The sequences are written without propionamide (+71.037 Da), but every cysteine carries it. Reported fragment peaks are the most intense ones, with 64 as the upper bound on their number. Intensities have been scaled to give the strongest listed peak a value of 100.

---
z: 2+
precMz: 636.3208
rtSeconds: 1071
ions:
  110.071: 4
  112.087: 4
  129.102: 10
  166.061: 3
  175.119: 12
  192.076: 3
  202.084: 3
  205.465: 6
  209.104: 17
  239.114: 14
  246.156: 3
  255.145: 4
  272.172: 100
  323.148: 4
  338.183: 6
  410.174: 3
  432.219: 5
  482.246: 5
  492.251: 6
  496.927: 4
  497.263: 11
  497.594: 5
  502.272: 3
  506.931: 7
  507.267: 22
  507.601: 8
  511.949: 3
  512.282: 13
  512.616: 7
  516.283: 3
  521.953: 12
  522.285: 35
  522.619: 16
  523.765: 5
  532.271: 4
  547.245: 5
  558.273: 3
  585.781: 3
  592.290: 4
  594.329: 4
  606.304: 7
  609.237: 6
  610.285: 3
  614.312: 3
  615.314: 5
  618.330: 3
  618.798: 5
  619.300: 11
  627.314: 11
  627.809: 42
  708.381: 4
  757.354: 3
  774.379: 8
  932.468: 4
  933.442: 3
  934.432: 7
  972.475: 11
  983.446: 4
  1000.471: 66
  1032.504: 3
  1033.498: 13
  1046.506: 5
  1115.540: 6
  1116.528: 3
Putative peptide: AHNSHARPEPR - 99%
Error: -0.7 ppm; Matched intensity: 52%; Backbone bonds with an ion: 7 of 10; Protein match: Ubiquitin carboxyl-terminal hydrolase BAP1 (BAP1, Q92560); Taxon: Homo sapiens
Interpreted peaks:
- y2, 272.172
- b9, 1000.471
- parent-NH3 2+, 627.809
- b2, 209.104
- y1, 175.119
- parent-H2O 2+, 627.314
- a9, 972.475
- b7, 774.379
- y9-NH3 2+, 523.765
- b5, 547.245
- y9-NH3, 1046.506
- b9-NH3, 983.446
- imm(H), 110.071
- y8-NH3, 932.468
- b3, 323.148
- y6-NH3, 708.381
- y9 2+, 532.271
- imm(R-NH3), 112.087
- y2-NH3, 255.145
- y10-NH3 2+, 592.290
- b7-NH3, 757.354
- NS internal, 202.084
- b4, 410.174

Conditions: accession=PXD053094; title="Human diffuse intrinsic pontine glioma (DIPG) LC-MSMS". The sample was sourced from Homo sapiens. Recorded for this sample: material: anti-Flag immunoprecipitate from whole-cell lysate; extract: Flag affinity pull-down, SDS-PAGE gel bands. Cleaved with trypsin. Instrument used: Q Exactive HF. Fragmentation used: HCD.